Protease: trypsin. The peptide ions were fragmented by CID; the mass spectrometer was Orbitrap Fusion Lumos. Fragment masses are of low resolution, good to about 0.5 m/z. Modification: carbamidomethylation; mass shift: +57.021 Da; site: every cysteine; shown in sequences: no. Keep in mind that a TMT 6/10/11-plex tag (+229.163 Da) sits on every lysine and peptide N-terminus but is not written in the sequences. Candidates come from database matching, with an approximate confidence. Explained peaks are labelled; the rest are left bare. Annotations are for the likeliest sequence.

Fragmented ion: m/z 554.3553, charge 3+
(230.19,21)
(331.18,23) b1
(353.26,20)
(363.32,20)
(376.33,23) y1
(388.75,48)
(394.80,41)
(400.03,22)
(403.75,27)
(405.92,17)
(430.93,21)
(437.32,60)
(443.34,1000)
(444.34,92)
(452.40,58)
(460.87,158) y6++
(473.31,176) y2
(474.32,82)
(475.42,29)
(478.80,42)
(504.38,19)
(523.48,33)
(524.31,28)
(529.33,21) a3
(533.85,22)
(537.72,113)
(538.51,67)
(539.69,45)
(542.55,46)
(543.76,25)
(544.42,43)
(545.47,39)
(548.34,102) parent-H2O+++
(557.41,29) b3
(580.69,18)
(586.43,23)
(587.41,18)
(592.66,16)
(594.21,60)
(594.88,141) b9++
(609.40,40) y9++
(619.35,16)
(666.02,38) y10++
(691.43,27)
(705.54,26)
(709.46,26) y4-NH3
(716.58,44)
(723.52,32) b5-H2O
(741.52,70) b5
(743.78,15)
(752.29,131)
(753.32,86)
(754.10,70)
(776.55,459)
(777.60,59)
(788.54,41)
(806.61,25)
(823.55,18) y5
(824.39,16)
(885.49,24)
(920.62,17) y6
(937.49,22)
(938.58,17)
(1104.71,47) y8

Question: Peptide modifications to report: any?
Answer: Nope.

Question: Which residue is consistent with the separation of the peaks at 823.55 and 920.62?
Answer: The step is 97.07; proline (P) has residue mass 97.05 and matches it.

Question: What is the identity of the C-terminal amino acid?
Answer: K, that is, lysine.

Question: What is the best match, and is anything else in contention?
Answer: TLIPSPPPRPK
Match confidence: near certain, 99%
Close rivals: n/a

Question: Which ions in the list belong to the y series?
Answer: y1, y2, y5, y6, y8, y9 and y10.

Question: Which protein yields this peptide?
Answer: ADP-ribosylation factor-binding protein GGA3 (GGA3, Q9NZ52), residues 155 to 165.

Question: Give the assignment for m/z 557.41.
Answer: The ion observed at m/z 557.41 is b3. It represents the first 3 residues (TLI), charge 1+.